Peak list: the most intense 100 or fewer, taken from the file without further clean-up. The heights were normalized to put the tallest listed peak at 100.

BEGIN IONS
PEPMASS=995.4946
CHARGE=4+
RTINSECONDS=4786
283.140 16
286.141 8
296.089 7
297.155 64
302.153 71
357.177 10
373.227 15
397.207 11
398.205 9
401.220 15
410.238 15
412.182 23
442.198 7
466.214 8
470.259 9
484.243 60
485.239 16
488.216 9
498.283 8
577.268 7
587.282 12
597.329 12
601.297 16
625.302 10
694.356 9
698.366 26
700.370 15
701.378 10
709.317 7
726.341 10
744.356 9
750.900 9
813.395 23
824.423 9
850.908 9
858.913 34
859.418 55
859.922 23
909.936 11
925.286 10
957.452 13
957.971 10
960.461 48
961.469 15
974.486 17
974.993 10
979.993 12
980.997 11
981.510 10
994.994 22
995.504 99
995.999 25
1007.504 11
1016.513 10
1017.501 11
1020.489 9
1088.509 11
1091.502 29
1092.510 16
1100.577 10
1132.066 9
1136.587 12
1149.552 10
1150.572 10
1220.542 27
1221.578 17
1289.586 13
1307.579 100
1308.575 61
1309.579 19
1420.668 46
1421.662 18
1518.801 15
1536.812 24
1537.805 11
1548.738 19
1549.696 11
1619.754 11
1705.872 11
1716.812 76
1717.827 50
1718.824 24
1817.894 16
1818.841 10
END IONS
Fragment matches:
1307.579 → y11
1716.812 → y15
302.153 → b3
297.155 → internal PAQ
1308.575 → y11 iso1
484.243 → y4
859.418 → y15(2+) iso1
1717.827 → y15 iso1
960.461 → y8
1420.668 → y12
858.913 → y15(2+)
1091.502 → y9
1220.542 → y10
698.366 → y6
1536.812 → b15
1718.824 → y15 iso2
813.395 → y7
412.182 → internal PANE
859.922 → y15(2+) iso2
1548.738 → y13
1309.579 → y11 iso2
1421.662 → y12 iso1
974.486 → b19(2+)
1221.578 → y22(2+)
1092.510 → y9 iso1
1817.894 → y16
283.140 → internal PAN
373.227 → a4
700.370 → b7
961.469 → y8 iso1
410.238 → internal PAQI
1518.801 → b15-H2O
401.220 → b4
1289.586 → y11-H2O
957.452 → y17-H2O(2+)
587.282 → b6
597.329 → y5
1619.754 → y14
1537.805 → b15 iso1
397.207 → y3
357.177 → internal AVDA
701.378 → b7 iso1
974.993 → b19(2+) iso1
398.205 → y7-H2O(2+)
286.141 → internal AVD
Leading candidate: VMAVDALVTSHPLTTPANEVNTPAQISEMFDTISYSK via the M+1 peak [0.85]
Modified residues: none; Calculated mass: 3976.9438 Da; Cleavages seen: 20 of 36; Precursor neutral mass: 3977.949 Da (M+1 peak)

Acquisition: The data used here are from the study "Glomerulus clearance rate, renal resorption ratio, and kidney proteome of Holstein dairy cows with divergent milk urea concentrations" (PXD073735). Sample species: Bos taurus. Recorded for this sample: strain: German Holstein; material: kidney cortex and medulla; medium: total mixed ration, 15% crude protein. The enzyme used for digestion was trypsin. Note that the instrument was Q Exactive HF.